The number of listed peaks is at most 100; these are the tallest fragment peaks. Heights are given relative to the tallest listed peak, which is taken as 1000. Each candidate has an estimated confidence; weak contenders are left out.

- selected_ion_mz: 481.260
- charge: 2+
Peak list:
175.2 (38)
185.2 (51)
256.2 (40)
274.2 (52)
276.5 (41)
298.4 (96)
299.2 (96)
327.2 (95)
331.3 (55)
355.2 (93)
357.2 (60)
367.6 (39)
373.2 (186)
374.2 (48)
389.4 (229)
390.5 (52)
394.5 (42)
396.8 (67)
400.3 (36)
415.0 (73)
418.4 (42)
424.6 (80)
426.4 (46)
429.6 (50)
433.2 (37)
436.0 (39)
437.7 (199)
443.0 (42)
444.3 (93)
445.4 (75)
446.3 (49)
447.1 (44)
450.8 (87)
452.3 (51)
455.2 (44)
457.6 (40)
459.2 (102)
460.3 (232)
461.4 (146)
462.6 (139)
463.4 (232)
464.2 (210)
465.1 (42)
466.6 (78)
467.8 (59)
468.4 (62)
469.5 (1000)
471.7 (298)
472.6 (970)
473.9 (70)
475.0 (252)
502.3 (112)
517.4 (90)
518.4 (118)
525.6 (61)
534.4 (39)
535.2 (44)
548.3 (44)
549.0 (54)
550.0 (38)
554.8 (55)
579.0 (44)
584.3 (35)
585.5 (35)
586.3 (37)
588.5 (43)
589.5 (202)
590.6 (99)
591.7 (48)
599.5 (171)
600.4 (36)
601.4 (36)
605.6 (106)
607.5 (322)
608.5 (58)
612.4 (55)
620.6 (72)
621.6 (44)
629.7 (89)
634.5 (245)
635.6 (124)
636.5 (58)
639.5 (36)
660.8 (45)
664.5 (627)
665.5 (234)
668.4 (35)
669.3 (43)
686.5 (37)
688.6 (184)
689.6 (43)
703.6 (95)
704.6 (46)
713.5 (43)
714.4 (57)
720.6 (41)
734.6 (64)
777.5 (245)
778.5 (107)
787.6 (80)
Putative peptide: SPLGFSTPR (99%)
Mods: none
Molecular formula: C43H68N12O13
Calculated monoisotopic mass: 960.5029 Da
Backbone bonds with an ion: 6 of 8
Neutral mass: 960.505 Da
Assignments: y1+ = 175.2, b2+ = 185.2, b3+ = 298.4, b4+ = 355.2, y3+ = 373.2, y3+ isotope = 374.2, y7++ = 389.4, y4+ = 460.3, prec-H2O++ = 472.6, b5+ = 502.3, b6+ or y5-H2O+ = 589.5, y5+ = 607.5, y5+ isotope = 608.5, y6+ = 664.5, y6+ isotope = 665.5, y7+ = 777.5, y7+ isotope = 778.5, b8+ = 787.6

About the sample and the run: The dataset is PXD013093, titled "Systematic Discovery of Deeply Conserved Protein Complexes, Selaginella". Sample source (organism): Selaginella moellendorffii. Conditions of this sample: run type: fraction series; material: green tissue; extract: native protein extract, size exclusion chromatography; fraction: SEC fraction 03. The digesting enzyme was trypsin. Mass spectrometer: Orbitrap Fusion Lumos. Fragment tolerance: 0.5 m/z.